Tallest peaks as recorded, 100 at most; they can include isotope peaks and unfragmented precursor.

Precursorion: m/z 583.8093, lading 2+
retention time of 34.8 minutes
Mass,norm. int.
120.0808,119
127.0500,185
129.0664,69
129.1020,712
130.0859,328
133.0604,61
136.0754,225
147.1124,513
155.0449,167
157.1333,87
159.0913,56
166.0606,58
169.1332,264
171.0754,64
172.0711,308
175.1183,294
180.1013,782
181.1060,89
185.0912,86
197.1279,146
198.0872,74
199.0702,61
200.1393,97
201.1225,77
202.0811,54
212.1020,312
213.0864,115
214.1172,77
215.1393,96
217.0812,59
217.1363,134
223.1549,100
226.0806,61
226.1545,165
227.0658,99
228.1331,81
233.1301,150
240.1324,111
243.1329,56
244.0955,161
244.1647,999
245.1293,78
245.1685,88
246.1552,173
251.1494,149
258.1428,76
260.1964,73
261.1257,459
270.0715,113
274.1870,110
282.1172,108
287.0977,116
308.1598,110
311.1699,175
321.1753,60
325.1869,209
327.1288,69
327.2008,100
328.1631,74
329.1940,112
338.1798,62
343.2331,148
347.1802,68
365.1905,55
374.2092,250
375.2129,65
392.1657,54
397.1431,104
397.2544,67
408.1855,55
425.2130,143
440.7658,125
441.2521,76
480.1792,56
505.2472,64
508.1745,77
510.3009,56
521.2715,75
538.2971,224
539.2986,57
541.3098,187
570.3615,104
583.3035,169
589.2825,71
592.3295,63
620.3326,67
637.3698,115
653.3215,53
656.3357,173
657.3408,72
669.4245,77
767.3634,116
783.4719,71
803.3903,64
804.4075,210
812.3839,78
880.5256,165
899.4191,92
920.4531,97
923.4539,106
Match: GNDPNVNIVPK
Assignment confidence: almost certain
PTMs: none
Precursor error: -4.4 ppm
Matched intensity: 37%
Bond coverage: 8 of 10
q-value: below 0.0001
Order not fixed by the main ion series: G1-N2, N7-I8
Assignments:
| m/z | ion |
|---|---|
| 244.1647 | y2 |
| 129.1020 | y1-H2O |
| 147.1124 | y1 |
| 130.0859 | y1-NH3 |
| 172.0711 | b2 |
| 538.2971 | internal PNVNI |
| 311.1699 | internal PNV |
| 155.0449 | b2-NH3 |
| 880.5256 | y8 |
| 226.1545 | y2-H2O |
| 343.2331 | y3 |
| 425.2130 | internal PNVN |
| 440.7658 | y8++ |
| 287.0977 | b3 |
| 637.3698 | internal PNVNIV |
| 270.0715 | b3-NH3 |
| 923.4539 | b9 |
| 570.3615 | y5 |
| 327.2008 | internal VNI |
| 245.1685 | y2 M+1 |
| 669.4245 | y6 |
| 328.1631 | internal NVN |
| 783.4719 | y7 |
| 327.1288 | internal NDP |
| 539.2986 | internal PNVNI M+1 |
| 480.1792 | b5-H2O |

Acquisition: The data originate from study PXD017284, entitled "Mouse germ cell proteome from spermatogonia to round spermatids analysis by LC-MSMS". Sample source (organism): Mus musculus. Conditions of this sample: material: male germ cells; fraction: fraction 1. Proteins were subjected to digestion with trypsin. Tandem mass spectra were obtained on Q Exactive HF by means of HCD fragmentation.